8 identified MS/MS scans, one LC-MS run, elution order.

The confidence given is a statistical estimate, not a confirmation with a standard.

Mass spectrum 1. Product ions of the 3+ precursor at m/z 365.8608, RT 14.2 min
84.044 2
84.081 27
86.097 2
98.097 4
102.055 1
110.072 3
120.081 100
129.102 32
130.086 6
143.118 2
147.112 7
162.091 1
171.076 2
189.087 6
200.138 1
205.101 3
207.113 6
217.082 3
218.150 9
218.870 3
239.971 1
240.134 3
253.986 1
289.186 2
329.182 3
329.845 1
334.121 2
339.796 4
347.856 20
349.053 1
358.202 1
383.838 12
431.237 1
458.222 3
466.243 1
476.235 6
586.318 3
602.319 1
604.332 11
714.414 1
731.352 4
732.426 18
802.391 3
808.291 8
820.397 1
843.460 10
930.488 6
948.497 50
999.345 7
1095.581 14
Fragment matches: imm. E-H2O (84.04) | imm. K-NH3 (84.08) | imm. E (102.06) | imm. F (120.08) | y1-H2O (129.10) | y1-NH3 (130.09) | y1 (147.11) | int(SE-CO) (189.09) | y2-H2O (200.14) | a2 (207.11) | int(SE) (217.08) | y2 (218.15) | y3-H2O (329.18) | y6-NH3++ (358.20) | y7++ (431.24) | y4-H2O (458.22) | y8-NH3++ (466.24) | y4 (476.24) | y5-H2O (586.32) | y5 (604.33) | y6-H2O (714.41) | y6 (732.43) | y7-H2O (843.46) | y8-H2O (930.49) | y8 (948.50)
First choice: FSEKKEEAK 0.99
Mass error: -0.2 ppm; Bonds covered: 7 of 8; Source protein: Unconventional prefoldin RPB5 interactor 1 (URI1, O94763); Measured neutral mass: 1094.561 Da; Stretches of unproven order: none

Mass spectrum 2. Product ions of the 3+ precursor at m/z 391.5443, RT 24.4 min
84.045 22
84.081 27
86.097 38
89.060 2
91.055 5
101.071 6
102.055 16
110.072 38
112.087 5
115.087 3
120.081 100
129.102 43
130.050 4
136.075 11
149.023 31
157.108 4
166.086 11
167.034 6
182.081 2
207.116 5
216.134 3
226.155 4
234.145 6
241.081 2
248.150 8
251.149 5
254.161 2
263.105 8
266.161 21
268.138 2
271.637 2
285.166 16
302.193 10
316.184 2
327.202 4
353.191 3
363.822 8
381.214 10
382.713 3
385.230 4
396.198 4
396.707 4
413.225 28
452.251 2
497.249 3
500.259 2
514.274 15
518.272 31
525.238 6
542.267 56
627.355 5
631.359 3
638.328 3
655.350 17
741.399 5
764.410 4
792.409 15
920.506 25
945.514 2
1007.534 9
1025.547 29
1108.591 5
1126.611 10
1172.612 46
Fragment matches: imm. E-H2O (84.05) | imm. K-NH3 (84.08) | imm. L/I (86.10) | imm. Q (101.07) | imm. E (102.06) | imm. H (110.07) | imm. R-NH3 (112.09) | imm. F (120.08) | y1 (166.09) | b3++ (207.12) | int(KS) (216.13) | int(IH) (251.15) | int(HK) (266.16) | b2-NH3 (268.14) | b4++ (271.64) | b2 (285.17) | y5++ (316.18) | int(HKS) (353.19) | y3 (381.21) | a3 (385.23) | b3-NH3 (396.20) | b6++ (396.71) | b3 (413.23) | y4-H2O (500.26) | a4 (514.27) | y4 (518.27) | b4-NH3 (525.24) | b4 (542.27) | a5 (627.36) | y5 (631.36) | b5-NH3 (638.33) | b5 (655.35) | a6 (764.41) | b6 (792.41) | b7 (920.51) | b8 (1007.53) | precursor (1172.61)
First choice: RQQEIHKSF 0.99
Mass error: +1.1 ppm; Bonds covered: 7 of 8; Source protein: Rho GTPase-activating protein 21 (ARHGAP21, Q5T5U3); Measured neutral mass: 1171.611 Da; Stretches of unproven order: R1-Q2

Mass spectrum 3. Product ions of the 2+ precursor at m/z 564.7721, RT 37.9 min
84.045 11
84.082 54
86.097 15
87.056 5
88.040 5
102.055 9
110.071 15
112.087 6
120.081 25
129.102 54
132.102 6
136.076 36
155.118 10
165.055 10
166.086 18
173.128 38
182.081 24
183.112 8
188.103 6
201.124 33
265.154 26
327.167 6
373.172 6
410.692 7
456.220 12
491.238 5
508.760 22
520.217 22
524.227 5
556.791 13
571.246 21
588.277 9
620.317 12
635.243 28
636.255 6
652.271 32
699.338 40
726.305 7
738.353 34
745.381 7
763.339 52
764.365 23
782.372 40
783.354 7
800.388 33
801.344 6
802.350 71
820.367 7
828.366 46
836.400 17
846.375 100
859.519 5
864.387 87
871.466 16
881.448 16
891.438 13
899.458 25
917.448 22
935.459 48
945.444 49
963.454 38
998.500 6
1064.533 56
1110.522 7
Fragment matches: imm. K-NH3 (84.08) | imm. D (88.04) | imm. R-NH3 (112.09) | imm. F (120.08) | y1 (166.09) | y2 (265.15) | b4-CH4SO (456.22) | b4 (520.22) | b5-CH4SO (571.25) | b5 (635.24) | b6-CH4SO (699.34) | b6 (763.34) | b7-CH4SO (800.39) | b7-H2O (846.38) | b7 (864.39) | b8-CH4SO (899.46) | a8 (935.46) | b8-H2O (945.44) | b8 (963.45)
First choice: RTM[Oxidation]DDKTVF 0.99
Mass error: +1.4 ppm; Bonds covered: 5 of 8; Source protein: Condensin complex subunit 3 (NCAPG, Q9BPX3); Measured neutral mass: 1127.530 Da; Stretches of unproven order: R1-D4

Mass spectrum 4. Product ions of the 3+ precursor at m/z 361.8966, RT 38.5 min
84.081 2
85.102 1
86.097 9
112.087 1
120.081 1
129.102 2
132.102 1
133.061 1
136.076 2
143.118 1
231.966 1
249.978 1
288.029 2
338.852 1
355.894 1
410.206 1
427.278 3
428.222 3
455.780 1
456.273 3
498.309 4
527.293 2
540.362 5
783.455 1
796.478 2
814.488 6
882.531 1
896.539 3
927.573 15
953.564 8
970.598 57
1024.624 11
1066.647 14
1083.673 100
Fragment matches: imm. L/I (86.10) | imm. R-NH3 (112.09) | y1 (132.10) | precursor-H2O+++ (355.89) | y3-NH3 (427.28) | b4 (428.22) | y8-NH3++ (455.78) | b5 (527.29) | y4-NH3 (540.36) | b7 (796.48) | y8 (927.57) | precursor (1083.67)
First choice: RPSSVLRRL 0.99
Mass error: +0.7 ppm; Bonds covered: 5 of 8; Source protein: Dedicator of cytokinesis protein 7 (DOCK7, Q96N67); Measured neutral mass: 1082.668 Da; Stretches of unproven order: P2-S4, L6-R7

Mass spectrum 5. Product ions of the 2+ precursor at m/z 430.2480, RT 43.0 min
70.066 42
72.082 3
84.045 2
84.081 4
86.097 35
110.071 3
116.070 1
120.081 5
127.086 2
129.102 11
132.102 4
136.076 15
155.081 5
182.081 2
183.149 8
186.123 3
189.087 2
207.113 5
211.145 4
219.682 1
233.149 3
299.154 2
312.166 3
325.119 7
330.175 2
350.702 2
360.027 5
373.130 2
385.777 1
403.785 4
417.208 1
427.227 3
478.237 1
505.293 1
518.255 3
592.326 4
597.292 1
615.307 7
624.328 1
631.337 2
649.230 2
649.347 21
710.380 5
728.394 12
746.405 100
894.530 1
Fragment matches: imm. P (70.07) | imm. K-NH3 (84.08) | imm. L/I (86.10) | int(PG-CO) (127.09) | y1 (132.10) | int(PG) (155.08) | a2 (183.15) | int(GK) (186.12) | int(ST) (189.09) | b2 (211.15) | y2 (233.15) | int(GSGK) (330.18) | int(PGSGK) (427.23) | y5 (505.29) | y6 (592.33) | y7-H2O (631.34) | y7 (649.35) | b8-H2O (710.38) | b8 (728.39) | y8 (746.41)
First choice: LPGSGKSTL 0.99
Mass error: +0.4 ppm; Bonds covered: 6 of 8; Source protein: 2',3'-cyclic-nucleotide 3'-phosphodiesterase (CNP, P09543); Measured neutral mass: 858.481 Da; Stretches of unproven order: G5-S7

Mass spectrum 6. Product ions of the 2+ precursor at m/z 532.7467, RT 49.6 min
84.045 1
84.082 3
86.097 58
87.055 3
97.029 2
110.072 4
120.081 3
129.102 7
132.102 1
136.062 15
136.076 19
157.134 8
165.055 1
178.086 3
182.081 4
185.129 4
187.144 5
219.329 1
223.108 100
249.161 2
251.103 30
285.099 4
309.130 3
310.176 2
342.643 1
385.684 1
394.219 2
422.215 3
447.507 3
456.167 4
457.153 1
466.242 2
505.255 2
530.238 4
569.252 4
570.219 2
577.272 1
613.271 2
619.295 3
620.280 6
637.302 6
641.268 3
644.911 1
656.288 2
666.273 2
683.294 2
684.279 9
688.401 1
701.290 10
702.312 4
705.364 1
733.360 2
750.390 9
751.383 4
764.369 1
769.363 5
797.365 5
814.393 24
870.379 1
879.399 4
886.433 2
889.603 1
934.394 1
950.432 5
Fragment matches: imm. L/I (86.10) | imm. N (87.06) | imm. H (110.07) | y1 (132.10) | imm. Y (136.08) | a2 (223.11) | b2 (251.10) | int(GNH) (309.13) | y6-NH3++ (342.64) | int(LGNH) (422.22) | int(GNHM[Oxidation]) (456.17) | y4-CH4SO (466.24) | y4 (530.24) | y6-CH4SO (637.30) | y6-NH3 (684.28) | y7-CH4SO (750.39) | y7-NH3 (797.37) | y7 (814.39)
First choice: SYLGNHM[Oxidation]NI 0.98
Mass error: +3.0 ppm; Bonds covered: 3 of 8; Source protein: Mast/stem cell growth factor receptor Kit (KIT, P10721); Measured neutral mass: 1063.479 Da; Stretches of unproven order: S1-Y2, L3-N5, H6-N8

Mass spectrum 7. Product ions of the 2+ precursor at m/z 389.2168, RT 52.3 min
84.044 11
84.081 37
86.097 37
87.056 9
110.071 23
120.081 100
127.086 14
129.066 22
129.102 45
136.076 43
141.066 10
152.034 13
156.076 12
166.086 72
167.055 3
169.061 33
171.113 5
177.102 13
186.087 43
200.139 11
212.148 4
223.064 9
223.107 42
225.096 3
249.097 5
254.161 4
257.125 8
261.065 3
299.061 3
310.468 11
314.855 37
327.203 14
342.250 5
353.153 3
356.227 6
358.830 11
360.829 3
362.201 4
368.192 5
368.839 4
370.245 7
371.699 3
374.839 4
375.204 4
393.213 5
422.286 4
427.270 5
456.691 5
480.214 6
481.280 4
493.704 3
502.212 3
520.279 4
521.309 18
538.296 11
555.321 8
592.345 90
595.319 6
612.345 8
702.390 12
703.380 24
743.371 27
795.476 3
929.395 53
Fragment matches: imm. Q-NH3 (84.04) | imm. K-NH3 (84.08) | imm. L/I (86.10) | imm. F (120.08) | y1 (166.09) | b2-NH3 (169.06) | int(GL) (171.11) | b2 (186.09) | int(AK) (200.14) | y2 (223.11) | b3 (257.13) | int(KGLG) (356.23) | b4-NH3 (368.19) | int(AKGL) (370.25) | y4-H2O (375.20) | y4 (393.21) | y5 (521.31) | b6-NH3 (538.30) | b6 (555.32) | y6 (592.35) | b7-NH3 (595.32) | b7 (612.35) | y7-NH3 (703.38)
First choice: GQAKGLGF 0.98
Mass error: +1.2 ppm; Bonds covered: 5 of 7; Source protein: Pro-interleukin-16 (IL16, Q14005); Measured neutral mass: 776.419 Da; Stretches of unproven order: G1-Q2, G5-L6

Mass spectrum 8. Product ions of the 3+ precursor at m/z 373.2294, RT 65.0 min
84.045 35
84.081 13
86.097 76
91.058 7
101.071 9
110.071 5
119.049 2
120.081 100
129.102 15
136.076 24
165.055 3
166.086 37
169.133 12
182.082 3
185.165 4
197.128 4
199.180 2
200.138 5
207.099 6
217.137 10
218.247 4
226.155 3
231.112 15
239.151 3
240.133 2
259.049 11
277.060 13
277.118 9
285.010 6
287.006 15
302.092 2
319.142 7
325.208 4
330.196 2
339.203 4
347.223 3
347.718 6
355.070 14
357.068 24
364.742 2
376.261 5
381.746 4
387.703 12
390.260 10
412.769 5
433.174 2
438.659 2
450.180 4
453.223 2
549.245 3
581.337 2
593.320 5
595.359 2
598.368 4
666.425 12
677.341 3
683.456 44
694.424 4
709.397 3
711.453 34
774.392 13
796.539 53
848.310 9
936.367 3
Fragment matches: imm. Q-NH3 (84.05) | imm. K-NH3 (84.08) | imm. L/I (86.10) | imm. Q (101.07) | b2-H2O++ (120.08) | y1 (166.09) | b2-H2O (239.15) | b2-NH3 (240.13) | y2-NH3 (277.12) | b6-H2O++ (347.22) | b6-NH3++ (347.72) | b7++ (412.77) | b5-NH3 (581.34) | b5 (598.37) | a6 (683.46) | b6-NH3 (694.42) | b6 (711.45)
First choice: KQKVNIIQF 0.98
Mass error: +0.8 ppm; Bonds covered: 4 of 8; Source protein: Protein mono-ADP-ribosyltransferase PARP4 (PARP4, Q9UKK3); Measured neutral mass: 1116.666 Da; Stretches of unproven order: K1-N5
Likely interfering peptide: VLMPKVMHY, charge 3, m/z 373.20; its peaks: y1 (182.08) | y2 (319.14) | y3 (450.18) | y4 (549.25) | y5 (677.34) | y6 (774.39)

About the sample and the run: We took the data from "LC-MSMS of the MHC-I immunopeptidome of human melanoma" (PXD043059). Derived from Homo sapiens. The sample: extract: MHC class I immunoprecipitated peptides. The peptides were not produced by a protease digestion step. Measurements were performed with orbitrap as the instrument.